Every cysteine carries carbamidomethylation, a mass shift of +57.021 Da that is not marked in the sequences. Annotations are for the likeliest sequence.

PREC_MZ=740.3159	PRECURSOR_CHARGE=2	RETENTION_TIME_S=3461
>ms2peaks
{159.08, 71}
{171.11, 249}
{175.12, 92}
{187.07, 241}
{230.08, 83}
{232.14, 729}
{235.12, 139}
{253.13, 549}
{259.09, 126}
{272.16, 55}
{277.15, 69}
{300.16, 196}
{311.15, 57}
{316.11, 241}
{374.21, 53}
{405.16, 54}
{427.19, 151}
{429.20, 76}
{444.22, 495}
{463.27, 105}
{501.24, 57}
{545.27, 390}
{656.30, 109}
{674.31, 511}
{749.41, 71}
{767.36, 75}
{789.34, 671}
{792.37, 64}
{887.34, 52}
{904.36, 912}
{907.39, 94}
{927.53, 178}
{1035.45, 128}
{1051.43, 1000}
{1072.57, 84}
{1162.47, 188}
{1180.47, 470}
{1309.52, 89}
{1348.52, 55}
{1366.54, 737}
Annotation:
- y1+ +R, 175.12
- y2+ +G, 232.14
- y4+ +PD, 444.22
- y5+ +T, 545.27
- y6+ +E, 674.31
- y7+ +D, 789.34
- y8+ +D, 904.36
- y9+ +F, 1051.43
- y10+ +E, 1180.47
- y11+ +E, 1309.52
- y12+ +G, 1366.54
- b2+ +IG, 171.11
- b3+ +E, 300.16
- b4+ +E, 429.20
- y4-NH3+, 427.19
- y6-H2O+, 656.30
- y8-NH3+, 887.34
- y10-H2O+, 1162.47
- y12-H2O+, 1348.52
- a3+, 272.16
- int(GE-CO), 159.08
- int(GE), 187.07
- int(EE), 259.09
- int(GEE), 316.11
Best candidate: IGEEFDDETPDGR (prob. 0.99)
PTMs: none; Chemical formula: C61H90N16O27; Error: +0.8 ppm; Intensity explained: 81%; Backbone bonds with an ion: 11 of 12; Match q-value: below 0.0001; From protein: Fatty acid-binding protein, muscle (g.19234, A0A1B6FBH7); Position in protein: 101-113; Neutral mass: 1478.617 Da; Order not fixed by the main ion series: P10-D11

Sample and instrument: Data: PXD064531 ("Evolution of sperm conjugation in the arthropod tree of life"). Experimental condition: organism: Cuerna striata; material: spermatostyles (pooled from several males); extract: SDS-PAGE gel slice, in-gel tryptic digest; fraction: gel slice 2. Protease: trypsin. Run on Orbitrap Fusion Lumos.